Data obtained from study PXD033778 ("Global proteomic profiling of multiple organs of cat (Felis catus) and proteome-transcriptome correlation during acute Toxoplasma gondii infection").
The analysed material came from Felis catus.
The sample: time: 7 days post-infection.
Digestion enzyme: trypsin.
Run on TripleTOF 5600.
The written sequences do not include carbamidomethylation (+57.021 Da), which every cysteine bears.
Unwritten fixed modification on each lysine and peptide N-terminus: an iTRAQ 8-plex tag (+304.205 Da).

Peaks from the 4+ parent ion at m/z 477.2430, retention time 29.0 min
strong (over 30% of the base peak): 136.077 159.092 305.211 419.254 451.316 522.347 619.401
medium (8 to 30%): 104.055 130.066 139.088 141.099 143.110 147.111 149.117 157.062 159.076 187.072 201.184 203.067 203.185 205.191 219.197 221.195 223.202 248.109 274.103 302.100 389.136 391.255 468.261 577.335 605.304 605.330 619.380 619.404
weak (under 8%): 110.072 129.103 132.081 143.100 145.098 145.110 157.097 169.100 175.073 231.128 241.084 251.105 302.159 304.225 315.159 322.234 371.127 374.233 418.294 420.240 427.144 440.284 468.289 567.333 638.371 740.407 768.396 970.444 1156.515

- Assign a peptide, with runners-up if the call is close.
  NWYSDADMPAK
Estimated confidence: firm

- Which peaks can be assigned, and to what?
  Imm-Y 136.077, internal DA-CO 159.076, Imm-W 159.092, internal DA 187.072, internal SD 203.067, internal SDA 274.103, tag ion 305.211, a1 391.255, b1 419.254, y1 451.316, y2 522.347, a2 577.335, b2 605.330, y3 619.404, a3 740.407, b3 768.396, b5 970.444, b7 1156.515

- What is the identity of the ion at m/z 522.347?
  m/z 522.347 is due to y2, that is, the last 2 residues (AK), charge 1+.

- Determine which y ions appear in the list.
  y1, y2 and y3.

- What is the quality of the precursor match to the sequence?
  m/z calculated: 477.2461. Resulting error: -6.5 ppm.